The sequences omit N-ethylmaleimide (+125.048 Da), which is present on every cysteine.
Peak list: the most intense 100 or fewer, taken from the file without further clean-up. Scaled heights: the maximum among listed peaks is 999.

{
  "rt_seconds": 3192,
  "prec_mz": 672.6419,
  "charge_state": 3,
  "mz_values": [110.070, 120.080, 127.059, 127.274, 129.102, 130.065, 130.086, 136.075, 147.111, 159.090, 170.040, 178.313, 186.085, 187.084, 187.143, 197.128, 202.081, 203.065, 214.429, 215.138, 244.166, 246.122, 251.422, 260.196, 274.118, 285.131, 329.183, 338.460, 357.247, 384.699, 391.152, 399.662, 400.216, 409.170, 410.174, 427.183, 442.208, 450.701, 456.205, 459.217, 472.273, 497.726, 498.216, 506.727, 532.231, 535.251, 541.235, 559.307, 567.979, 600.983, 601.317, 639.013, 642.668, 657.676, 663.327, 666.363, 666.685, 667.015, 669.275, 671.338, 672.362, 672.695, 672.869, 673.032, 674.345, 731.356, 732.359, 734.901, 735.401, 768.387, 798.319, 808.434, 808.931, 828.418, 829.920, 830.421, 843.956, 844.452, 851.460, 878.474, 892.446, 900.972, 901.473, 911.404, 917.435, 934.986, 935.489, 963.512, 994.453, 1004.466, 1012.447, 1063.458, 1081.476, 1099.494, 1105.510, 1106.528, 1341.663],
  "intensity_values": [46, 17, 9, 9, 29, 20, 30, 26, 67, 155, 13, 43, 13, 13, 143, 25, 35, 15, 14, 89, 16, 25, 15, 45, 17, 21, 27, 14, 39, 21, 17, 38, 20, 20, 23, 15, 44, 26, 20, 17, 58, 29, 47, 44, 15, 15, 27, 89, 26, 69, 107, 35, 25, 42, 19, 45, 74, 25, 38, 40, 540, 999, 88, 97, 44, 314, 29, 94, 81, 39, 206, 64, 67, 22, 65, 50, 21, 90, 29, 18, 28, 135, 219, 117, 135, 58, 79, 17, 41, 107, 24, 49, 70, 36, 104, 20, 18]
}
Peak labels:
147.111,y1
260.196,y2
472.273,y4
559.307,y5
731.356,y7
917.435,y8
459.217,y8(2+)
1004.466,y9
1105.510,y10
202.081,b2
410.174,b4
669.275,b6
798.319,b7
399.662,b7(2+)
911.404,b8
456.205,b8(2+)
1012.447,b9
506.727,b9(2+)
1099.494,b10
129.102,y1-H2O
130.086,y1-NH3
450.701,y8-NH3(2+)
391.152,b7-NH3(2+)
994.453,b9-H2O
497.726,b9-H2O(2+)
498.216,b9-NH3(2+)
1081.476,b10-H2O
541.235,b10-H2O(2+)
187.143,internal-IT-CO
197.128,internal-IT-H2O
203.065,internal-DS
215.138,internal-IT
246.122,internal-SW-CO
274.118,internal-SW
110.070,immonium H
159.090,immonium W
732.359,y7 isotope
Shortlist:
* NSAHMQEITSWGDSPDLK (99%)
Calculated monoisotopic mass: 2014.9055 Da
Bond coverage: 12 of 17

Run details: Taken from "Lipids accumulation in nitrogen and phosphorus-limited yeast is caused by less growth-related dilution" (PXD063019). Species in the dataset: Yarrowia lipolytica and Rhodotorula toruloides. Sample conditions: strain: IFO0880; material: cells; method: label-free data-dependent acquisition, Orbitrap Fusion Lumos. Digestion: trypsin. Fragmentation used: HCD.